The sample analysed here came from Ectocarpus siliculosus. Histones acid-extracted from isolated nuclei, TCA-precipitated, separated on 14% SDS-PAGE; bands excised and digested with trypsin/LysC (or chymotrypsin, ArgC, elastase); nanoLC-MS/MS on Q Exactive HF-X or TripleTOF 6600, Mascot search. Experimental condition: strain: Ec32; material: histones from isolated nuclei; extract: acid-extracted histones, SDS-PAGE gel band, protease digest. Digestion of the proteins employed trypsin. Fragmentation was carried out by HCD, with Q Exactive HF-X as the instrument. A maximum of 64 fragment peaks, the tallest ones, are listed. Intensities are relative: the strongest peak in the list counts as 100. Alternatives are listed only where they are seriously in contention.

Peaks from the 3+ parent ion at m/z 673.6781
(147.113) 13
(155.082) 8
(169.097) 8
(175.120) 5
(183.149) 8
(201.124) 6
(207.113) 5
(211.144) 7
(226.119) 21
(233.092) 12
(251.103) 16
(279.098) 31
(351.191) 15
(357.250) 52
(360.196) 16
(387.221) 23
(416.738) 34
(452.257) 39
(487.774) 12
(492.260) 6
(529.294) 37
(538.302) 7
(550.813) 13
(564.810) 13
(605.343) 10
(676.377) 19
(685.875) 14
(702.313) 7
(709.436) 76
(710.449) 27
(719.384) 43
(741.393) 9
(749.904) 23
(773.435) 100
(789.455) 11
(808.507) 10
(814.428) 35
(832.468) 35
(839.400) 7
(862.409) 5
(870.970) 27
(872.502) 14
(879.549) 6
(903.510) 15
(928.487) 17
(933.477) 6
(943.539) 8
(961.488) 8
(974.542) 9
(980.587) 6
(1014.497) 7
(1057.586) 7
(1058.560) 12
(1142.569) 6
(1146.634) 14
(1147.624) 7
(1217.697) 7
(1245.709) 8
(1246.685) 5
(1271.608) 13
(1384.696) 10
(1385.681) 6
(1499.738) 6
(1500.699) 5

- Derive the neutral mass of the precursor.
  From (m/z − 1.00728) × 3 we get 2018.012 Da.

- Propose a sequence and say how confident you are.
  YDIEQGRVPGDIGFDPLK [99%]

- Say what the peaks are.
  147.11 = y1, 357.25 = y3, 676.38 = y6, 789.46 = y7, 1058.56 = y10, 685.88 = y13++, 749.90 = y14++, 814.43 = y15++, 870.97 = y16++, 928.49 = y17++, 279.10 = b2, 862.41 = b7, 961.49 = b8, 741.39 = y14-NH3++, 251.10 = a2, 933.48 = a8
Probably mixed in: RYAVASALAATAVPALVM[Oxidation]AR, 3+, precursor 673.38. Ions: 175.12 = y1, 492.26 = y4, 605.34 = y5, 719.38 = b7, 773.44 = y7, 832.47 = b8, 872.50 = y8, 903.51 = b9, 943.54 = y9, 974.54 = b10, 1146.63 = b12